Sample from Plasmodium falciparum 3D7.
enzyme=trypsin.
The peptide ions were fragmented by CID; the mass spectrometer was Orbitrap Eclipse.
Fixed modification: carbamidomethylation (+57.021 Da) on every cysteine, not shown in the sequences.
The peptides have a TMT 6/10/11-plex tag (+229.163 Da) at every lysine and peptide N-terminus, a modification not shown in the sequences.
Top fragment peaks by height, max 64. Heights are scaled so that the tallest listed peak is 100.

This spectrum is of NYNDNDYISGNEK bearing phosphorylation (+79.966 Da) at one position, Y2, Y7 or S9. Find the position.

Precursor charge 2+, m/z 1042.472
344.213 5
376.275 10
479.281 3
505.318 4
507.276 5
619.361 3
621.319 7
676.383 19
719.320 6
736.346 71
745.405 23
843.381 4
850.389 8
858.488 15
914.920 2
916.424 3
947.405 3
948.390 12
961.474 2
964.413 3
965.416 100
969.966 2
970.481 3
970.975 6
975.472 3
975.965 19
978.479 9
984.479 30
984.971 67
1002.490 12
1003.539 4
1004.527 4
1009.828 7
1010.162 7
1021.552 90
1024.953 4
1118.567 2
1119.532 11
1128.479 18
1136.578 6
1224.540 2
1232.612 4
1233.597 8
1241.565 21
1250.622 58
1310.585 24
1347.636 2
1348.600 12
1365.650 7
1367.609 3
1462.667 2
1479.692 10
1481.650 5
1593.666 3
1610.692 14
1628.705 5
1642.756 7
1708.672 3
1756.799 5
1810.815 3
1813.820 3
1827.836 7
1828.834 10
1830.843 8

S9 is the modified position, so the peptide reads NYNDNDYIS(ph)GNEK. Ion evidence (y5 at 843.381, b7 at 1128.479 and b8 at 1241.565) fits S9, not Y7. The observation of b4 at 736.346, b6 at 965.416 and b8 at 1241.565 is consistent with S9 and inconsistent with Y2.

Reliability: secure, 99%
Peak identities: 965.416 = b6, 1021.552 = y7-H3PO4, 736.346 = b4, 1250.622 = y9-H3PO4, 1310.585 = b9-H3PO4, 745.405 = y5-H3PO4, 1241.565 = b8, 676.383 = y4, 1128.479 = b7, 858.488 = y6-H3PO4, 1610.692 = b12-H3PO4, 948.390 = b6-NH3, 1348.600 = y9, 1119.532 = y7, 1479.692 = y11-H3PO4, 376.275 = y1, 850.389 = b5, 1365.650 = y10-H3PO4, 1642.756 = y12-H3PO4, 621.319 = b3, 1136.578 = y8-H3PO4, 719.320 = b4-NH3, 344.213 = b1, 507.276 = b2, 1481.650 = b11-H3PO4, 843.381 = y5, 505.318 = y2, 947.405 = b6-H2O, 1708.672 = b12, 479.281 = a2, 1367.609 = b10-H3PO4, 619.361 = y3, 1224.540 = b8-NH3